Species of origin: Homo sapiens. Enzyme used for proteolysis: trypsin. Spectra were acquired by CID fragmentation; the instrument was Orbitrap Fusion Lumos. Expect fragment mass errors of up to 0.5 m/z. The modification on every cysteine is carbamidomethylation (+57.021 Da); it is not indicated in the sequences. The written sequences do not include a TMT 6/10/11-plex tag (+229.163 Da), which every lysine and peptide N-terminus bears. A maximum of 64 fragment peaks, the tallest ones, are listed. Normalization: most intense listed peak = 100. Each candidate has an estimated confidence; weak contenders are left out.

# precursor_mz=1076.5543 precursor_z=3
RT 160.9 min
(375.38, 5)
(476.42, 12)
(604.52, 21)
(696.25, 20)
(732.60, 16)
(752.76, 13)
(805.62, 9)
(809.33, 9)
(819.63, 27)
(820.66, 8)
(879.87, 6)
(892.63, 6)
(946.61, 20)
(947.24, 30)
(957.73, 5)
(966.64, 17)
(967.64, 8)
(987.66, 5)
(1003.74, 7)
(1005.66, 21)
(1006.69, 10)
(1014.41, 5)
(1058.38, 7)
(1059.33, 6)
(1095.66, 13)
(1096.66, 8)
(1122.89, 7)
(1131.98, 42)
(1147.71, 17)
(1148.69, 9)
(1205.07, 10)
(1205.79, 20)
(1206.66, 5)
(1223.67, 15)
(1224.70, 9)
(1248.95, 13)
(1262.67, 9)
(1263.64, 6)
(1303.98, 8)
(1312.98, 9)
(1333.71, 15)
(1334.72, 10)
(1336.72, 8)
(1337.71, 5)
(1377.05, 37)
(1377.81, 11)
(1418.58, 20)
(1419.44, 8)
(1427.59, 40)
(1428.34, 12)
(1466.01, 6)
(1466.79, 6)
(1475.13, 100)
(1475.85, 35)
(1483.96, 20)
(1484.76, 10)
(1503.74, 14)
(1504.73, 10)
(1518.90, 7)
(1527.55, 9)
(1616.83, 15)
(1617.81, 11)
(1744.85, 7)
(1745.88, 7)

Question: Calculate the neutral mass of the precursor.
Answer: Neutral mass = 3 × (m/z − 1.00728) = 3226.641 Da.

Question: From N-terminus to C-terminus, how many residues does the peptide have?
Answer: Residues: 27.

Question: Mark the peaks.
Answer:
375.38	y3
476.42	y4
604.52	y5
696.25	b12(2+)
732.60	y6
752.76	b13(2+)
805.62	b5
809.33	b14(2+)
819.63	y7
820.66	y7+i
892.63	b6
946.61	b16(2+)
966.64	y8
967.64	y8+i
987.66	b7-18
1005.66	b7
1006.69	b7+i
1058.38	b18-18(2+)
1095.66	y9
1096.66	y9+i
1122.89	b19-18(2+)
1131.98	b19(2+)
1147.71	b9
1148.69	b9+i
1205.07	b20(2+)
1223.67	y10
1224.70	y10+i
1248.95	b21(2+)
1262.67	b10
1263.64	b10+i
1303.98	b22-18(2+)
1312.98	b22(2+)
1333.71	b11
1334.72	b11+i
1336.72	y11
1337.71	y11+i
1377.05	b23(2+)
1418.58	b24-18(2+)
1427.59	b24(2+)
1466.01	y12-18
1466.79	y12-17
1475.13	b25-18(2+)
1483.96	y12 or b25(2+)
1503.74	b13
1504.73	b13+i
1527.55	b26(2+)
1616.83	b14
1617.81	b14+i
1744.85	b15
1745.88	b15+i

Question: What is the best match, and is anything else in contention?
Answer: SSQSWSLAADAGLLQFLQEFSQQTISR, 0.99